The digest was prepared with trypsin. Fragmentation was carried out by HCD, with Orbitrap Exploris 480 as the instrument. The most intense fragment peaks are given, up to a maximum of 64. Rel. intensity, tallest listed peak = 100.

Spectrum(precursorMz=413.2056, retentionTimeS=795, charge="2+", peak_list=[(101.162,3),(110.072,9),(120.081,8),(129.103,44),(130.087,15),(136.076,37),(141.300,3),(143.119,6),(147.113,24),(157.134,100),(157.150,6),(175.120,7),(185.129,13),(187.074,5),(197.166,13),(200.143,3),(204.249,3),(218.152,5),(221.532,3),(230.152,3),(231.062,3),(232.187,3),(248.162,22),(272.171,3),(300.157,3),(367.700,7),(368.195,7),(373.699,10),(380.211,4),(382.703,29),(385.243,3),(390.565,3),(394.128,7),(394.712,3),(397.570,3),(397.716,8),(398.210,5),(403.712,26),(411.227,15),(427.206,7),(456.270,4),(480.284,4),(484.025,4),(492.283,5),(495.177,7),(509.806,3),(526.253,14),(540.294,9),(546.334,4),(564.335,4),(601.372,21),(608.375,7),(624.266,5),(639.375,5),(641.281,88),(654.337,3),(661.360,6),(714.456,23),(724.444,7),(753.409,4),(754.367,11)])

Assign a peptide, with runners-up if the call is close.
AIDDYTK (very high)

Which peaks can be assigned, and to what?
ion	m/z
y1-H2O	129.103
y1-NH3	130.087
imm Y	136.076
y1	147.113
a2	157.134
b2	185.129
y2-H2O	230.152
internal-DD	231.062
y2	248.162
b3	300.157
internal-DDY	394.128
y3	411.227
internal-DDYT	495.177
y4	526.253
y5	641.281
y6	754.367

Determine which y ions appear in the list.
y1, y2, y3, y4, y5 and y6.

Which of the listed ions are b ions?
b2 and b3.

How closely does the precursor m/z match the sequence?
With a calculated m/z of 413.2031, the error comes to +6.1 ppm.

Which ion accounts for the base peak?
m/z: 157.134 | Ion: a2 | Description: the first 2 residues (AI), charge 1+, minus CO